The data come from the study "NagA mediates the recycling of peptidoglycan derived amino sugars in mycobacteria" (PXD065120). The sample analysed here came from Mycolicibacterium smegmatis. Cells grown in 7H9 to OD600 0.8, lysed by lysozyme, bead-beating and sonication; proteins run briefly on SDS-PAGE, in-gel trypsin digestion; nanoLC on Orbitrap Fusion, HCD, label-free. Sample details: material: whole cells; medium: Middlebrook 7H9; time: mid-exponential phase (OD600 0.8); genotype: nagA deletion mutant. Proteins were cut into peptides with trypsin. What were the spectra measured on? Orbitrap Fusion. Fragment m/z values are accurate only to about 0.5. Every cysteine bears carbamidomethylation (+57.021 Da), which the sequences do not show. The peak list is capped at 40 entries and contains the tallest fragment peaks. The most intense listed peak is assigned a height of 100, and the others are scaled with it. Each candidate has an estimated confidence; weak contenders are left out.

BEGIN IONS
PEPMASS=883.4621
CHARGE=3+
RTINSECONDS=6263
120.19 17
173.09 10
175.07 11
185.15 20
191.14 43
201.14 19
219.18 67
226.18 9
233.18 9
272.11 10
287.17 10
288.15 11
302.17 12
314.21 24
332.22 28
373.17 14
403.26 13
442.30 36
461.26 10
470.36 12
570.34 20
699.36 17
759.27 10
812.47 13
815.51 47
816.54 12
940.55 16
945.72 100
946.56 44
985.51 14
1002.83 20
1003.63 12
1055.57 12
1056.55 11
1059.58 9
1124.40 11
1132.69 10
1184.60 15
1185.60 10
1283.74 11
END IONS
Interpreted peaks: 120.19 immonium F; 173.09 y3^2; 175.07 y1; 191.14 a2; 201.14 b2-18; 219.18 b2; 314.21 b3-18; 332.22 b3; 403.26 b4; 442.30 y4; 570.34 y5; 699.36 y6; 759.27 y13^2 or b7; 812.47 y7; 940.55 y8; 945.72 y17^2; 1002.83 y18^2; 1055.57 y9; 1184.60 y10; 1185.60 y10 13C; 1283.74 y11
Best candidate: AFLAELNPGFASFVEDKIEQPIGR - very high, 99%
Modifications: none; Elemental formula: C122H186N30O36; Theoretical neutral mass: 2647.3646 Da; Error: -0.0 ppm; Matched intensity: 64%; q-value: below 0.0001; From protein: Ribulokinase (MSMEI_1673, I7F995); Protein's organism: Mycolicibacterium smegmatis; Order taken from the database: A1-F2, E5-L6, P8-F13, I22-G23